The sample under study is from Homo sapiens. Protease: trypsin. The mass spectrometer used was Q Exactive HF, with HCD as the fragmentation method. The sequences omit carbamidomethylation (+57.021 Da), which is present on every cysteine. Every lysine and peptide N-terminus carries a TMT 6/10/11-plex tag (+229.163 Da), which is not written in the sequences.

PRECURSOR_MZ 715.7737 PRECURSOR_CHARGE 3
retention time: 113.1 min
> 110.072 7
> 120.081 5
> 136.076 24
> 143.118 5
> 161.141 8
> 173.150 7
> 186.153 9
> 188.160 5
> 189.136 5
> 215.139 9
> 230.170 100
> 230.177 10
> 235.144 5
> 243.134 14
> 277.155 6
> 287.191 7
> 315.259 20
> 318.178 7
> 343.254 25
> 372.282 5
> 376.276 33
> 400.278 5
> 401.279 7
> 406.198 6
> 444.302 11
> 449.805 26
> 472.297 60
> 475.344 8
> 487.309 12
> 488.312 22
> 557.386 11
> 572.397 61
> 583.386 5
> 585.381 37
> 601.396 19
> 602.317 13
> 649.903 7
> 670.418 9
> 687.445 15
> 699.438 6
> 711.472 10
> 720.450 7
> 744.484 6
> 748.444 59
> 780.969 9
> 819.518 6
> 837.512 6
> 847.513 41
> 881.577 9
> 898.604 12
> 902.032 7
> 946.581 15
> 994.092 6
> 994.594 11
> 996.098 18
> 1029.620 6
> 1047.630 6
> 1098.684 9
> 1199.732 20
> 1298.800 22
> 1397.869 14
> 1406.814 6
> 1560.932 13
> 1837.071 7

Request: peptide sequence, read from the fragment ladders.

From precursor m/z 715.7737 and charge 3+, the neutral mass comes to 2144.299 Da.

The y ladder begins at 19.018 (water plus a proton) and is read from the C-terminus:
y1 376.276: +357.258 = K(+229.16)
y2 475.344: +99.068 = V
y3 572.397: +97.053 = P
y 898.604: +326.207 = unidentified residues
y 1098.684: +200.080 = a gap, perhaps A + E
y 1199.732: +101.048 = T
y 1298.800: +99.068 = V
y 1397.869: +99.069 = V
y 1560.932: +163.063 = Y
Beyond the last y ion, up to the whole peptide (MH+): 584.37 = unidentified residues

b series from the N-terminal end, starting value H+ (1.007):
b1 343.254: +342.247 = L/I with the terminal +229.16
b2 472.297: +129.043 = E
b3 585.381: +113.084 = L/I
b4 748.444: +163.063 = Y
b5 847.513: +99.069 = V
b6 946.581: +99.068 = V
b7 1047.630: +101.049 = T

What the steps support is LELYVVT<200.080><326.207>PVK; they leave the rest open. L = Leu or Ile.

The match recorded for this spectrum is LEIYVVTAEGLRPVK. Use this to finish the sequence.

- AE: calculated 200.080, observed 200.080
- GLR: calculated 326.207, observed 326.207
Whole peptide: calculated 2144.297 Da, measured 2144.299.

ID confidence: high, 99%
Peak annotations: {"376.28": "y1", "475.34": "y2", "572.40": "y3", "898.60": "y6", "449.81": "y6²⁺", "1098.68": "y8", "1199.73": "y9", "1298.80": "y10", "649.90": "y10²⁺", "1397.87": "y11", "699.44": "y11²⁺", "1560.93": "y12", "780.97": "y12²⁺", "837.51": "y13²⁺", "902.03": "y14²⁺", "343.25": "b1", "472.30": "b2", "585.38": "b3", "748.44": "b4", "847.51": "b5", "946.58": "b6", "1047.63": "b7", "711.47": "y4-NH3", "881.58": "y6-NH3", "1029.62": "b7-H2O", "315.26": "a1", "444.30": "a2", "557.39": "a3", "720.45": "a4", "819.52": "a5", "215.14": "internal EI-CO", "243.13": "internal EI", "277.16": "internal IY", "406.20": "internal EIY", "136.08": "immonium Y", "230.17": "whole tag"}